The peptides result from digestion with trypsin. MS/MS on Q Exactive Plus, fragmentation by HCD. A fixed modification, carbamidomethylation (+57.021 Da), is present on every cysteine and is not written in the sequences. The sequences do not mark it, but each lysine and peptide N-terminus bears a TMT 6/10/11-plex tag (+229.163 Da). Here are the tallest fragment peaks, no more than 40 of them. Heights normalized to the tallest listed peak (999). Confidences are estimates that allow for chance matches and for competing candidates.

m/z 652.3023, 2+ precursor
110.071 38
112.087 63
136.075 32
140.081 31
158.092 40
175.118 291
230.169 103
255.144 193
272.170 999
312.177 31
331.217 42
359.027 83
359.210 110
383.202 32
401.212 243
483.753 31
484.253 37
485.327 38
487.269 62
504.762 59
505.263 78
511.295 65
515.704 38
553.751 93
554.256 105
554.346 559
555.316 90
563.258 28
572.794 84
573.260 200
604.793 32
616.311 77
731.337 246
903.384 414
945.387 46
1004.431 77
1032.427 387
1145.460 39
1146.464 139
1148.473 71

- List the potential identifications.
  EQEDGDEPR
Match probability: 99%

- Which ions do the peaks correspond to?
  - immonium R-17, 112.087
- y1-17, 158.092
- y1, 175.118
- tag ion, 230.169
- y2-17, 255.144
- y2, 272.170
- a1, 331.217
- b1, 359.210
- y3-18, 383.202
- y3, 401.212
- b2, 487.269
- y5, 573.260
- b3, 616.311
- b4, 731.337
- b6, 903.384
- y8, 945.387
- a7, 1004.431
- b7, 1032.427